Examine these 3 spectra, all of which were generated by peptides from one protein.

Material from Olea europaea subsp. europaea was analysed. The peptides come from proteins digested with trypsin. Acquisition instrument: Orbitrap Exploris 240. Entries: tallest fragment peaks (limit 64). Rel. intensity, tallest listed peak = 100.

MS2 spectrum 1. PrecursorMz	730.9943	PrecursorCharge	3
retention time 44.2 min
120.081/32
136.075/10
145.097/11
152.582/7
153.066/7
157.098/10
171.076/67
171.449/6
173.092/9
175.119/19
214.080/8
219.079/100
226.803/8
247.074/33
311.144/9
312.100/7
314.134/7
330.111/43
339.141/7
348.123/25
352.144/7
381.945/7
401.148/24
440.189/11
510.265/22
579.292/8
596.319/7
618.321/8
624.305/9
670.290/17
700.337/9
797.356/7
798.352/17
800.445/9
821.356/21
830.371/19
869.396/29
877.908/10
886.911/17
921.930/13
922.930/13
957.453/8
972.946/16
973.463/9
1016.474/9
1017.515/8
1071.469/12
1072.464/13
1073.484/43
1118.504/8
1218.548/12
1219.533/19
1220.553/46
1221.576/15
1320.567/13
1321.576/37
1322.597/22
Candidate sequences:
  DMTALSGGHTFGFAQC[Carbamidomethyl]STFR (99%)
Peak identities:
120.081 imm F
145.097 internal TA-28
173.092 internal TA
175.119 y1
219.079 a2
247.074 b2
330.111 b3-18
339.141 internal SGGH
348.123 b3
401.148 b4-18
510.265 y4
670.290 y5
798.352 y6
821.356 y15-18^2+
830.371 y15^2+
869.396 y7
877.908 y16-18^2+
886.911 y16^2+
972.946 y18^2+
1016.474 y8
1073.484 y9
1118.504 b11
1220.553 y10
1321.576 y11
1322.597 b13

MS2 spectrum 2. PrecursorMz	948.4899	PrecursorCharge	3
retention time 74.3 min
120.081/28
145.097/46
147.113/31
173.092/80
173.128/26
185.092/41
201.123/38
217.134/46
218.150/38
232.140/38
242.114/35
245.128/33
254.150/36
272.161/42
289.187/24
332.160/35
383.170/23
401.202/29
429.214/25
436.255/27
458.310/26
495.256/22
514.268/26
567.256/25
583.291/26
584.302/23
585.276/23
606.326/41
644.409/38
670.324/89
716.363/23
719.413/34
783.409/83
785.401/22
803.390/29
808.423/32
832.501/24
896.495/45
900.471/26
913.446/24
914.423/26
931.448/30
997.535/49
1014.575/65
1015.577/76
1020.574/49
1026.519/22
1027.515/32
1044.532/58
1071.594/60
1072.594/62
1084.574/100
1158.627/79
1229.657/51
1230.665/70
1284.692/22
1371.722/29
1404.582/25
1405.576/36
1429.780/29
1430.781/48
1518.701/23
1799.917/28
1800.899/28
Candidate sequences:
  TASLSAANSQIPSPFSSLSTLISM[Oxidation]FAAK (99%)
Peak identities:
120.081 imm F
145.097 y3^2+
147.113 y1
173.092 b2
185.092 internal PS
201.123 y2-17
217.134 internal PF-28
218.150 y2
242.114 b3-18
245.128 internal PF
272.161 y3-17
289.187 y3
332.160 internal SPF
429.214 internal PSPF
436.255 y4
583.291 y5
584.302 b7-18
606.326 y6-64
670.324 y6
716.363 b8
719.413 y7-64
783.409 y7
803.390 b9
808.423 y15^2+
896.495 y8
900.471 y17^2+
913.446 b10-18
914.423 b10-17
931.448 b10
997.535 y9
1020.574 y10-64
1026.519 b11-18
1027.515 b11-17
1044.532 b11
1084.574 y10
1284.692 y12
1371.722 y13
1799.917 y17

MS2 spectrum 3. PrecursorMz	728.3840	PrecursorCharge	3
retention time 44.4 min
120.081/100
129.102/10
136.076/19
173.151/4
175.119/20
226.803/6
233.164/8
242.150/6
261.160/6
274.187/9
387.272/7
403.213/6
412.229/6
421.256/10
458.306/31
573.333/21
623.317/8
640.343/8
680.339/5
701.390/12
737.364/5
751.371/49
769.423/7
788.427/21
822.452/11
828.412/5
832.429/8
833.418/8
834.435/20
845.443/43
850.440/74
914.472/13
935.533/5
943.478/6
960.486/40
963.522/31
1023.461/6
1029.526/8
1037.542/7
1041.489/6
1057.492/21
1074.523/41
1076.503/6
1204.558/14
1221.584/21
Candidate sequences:
  GLLHSDQVLFNNGSQDALVR (99%)
Peak identities:
120.081 imm F
175.119 y1
233.164 internal LF-28
261.160 internal LF
274.187 y2
387.272 y3
421.256 b4
458.306 y4
573.333 y5
623.317 b6
701.390 y6
751.371 b7
788.427 y7
828.412 y8-17
832.429 b8-18
833.418 b8-17
845.443 y8
850.440 b8
935.533 a9
963.522 b9

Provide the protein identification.
Peroxidase (OLEA9_A000398, A0A8S0QYF1).

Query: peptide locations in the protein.
TASLSAANSQIPSPFSSLSTLISMFAAK (151-178), DMTALSGGHTFGFAQCSTFR (184-203), GLLHSDQVLFNNGSQDALVR (257-276).

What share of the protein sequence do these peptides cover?
They account for 68 of the protein's 317 residues (21%).